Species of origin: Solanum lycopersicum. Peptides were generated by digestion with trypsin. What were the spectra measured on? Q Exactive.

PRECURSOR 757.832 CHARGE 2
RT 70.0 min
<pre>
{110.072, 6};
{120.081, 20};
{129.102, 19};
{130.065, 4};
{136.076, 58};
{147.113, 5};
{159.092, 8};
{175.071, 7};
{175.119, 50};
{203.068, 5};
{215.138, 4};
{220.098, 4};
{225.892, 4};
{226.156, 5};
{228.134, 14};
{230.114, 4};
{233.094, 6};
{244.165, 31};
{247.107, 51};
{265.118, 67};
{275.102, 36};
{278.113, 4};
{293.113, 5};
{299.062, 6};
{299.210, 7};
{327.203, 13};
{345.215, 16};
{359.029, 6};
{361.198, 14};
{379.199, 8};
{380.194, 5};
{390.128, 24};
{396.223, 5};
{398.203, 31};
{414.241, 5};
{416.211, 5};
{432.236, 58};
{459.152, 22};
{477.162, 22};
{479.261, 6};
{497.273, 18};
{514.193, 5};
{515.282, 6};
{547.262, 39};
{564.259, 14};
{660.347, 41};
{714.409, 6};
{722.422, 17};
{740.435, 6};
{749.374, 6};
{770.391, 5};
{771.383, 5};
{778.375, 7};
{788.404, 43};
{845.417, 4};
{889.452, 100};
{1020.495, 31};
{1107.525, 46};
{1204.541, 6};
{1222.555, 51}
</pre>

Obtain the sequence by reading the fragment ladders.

The precursor at m/z 757.832, charge 2+, has a neutral mass of 1513.649 Da.

y series from the C-terminal end, starting value H2O + H+ (19.018):
y1 175.119: +156.101 = R
y2 361.198: +186.079 = W
y3 432.236: +71.038 = A
y4 547.262: +115.026 = D
y5 660.347: +113.085 = L/I
y6 788.404: +128.057 = Q
y7 889.452: +101.048 = T
y8 1020.495: +131.043 = M
y9 1107.525: +87.030 = S
y10 1222.555: +115.030 = D
Beyond the last y ion, up to the whole peptide (MH+): 292.10 = tentatively E + Y, order unknown

These steps get as far as {292.10}DSMTQLDAWR, leaving the gaps open. L = Leu or Ile.

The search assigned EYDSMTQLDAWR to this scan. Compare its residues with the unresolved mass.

Gap 292.10 -> EY (292.106)
The whole peptide comes to 1513.651 Da, against 1513.649 measured.

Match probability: 0.99
Fragment matches: 889.452 -> y7 | 265.118 -> a2 | 432.236 -> y3 | 136.076 -> Imm-Y | 1222.555 -> y10 | 175.119 -> y1 | 1107.525 -> y9 | 788.404 -> y6 | 660.347 -> y5 | 547.262 -> y4 | 275.102 -> b2-H2O | 1020.495 -> y8 | 390.128 -> b3-H2O | 477.162 -> b4-H2O | 361.198 -> y2 | 159.092 -> Imm-W | 175.071 -> internal-DS-CO | 1204.541 -> y10-H2O | 233.094 -> internal-MT | 771.383 -> y6-NH3 | 770.391 -> y6-H2O | 203.068 -> internal-DS | 293.113 -> b2 | 230.114 -> internal-TQ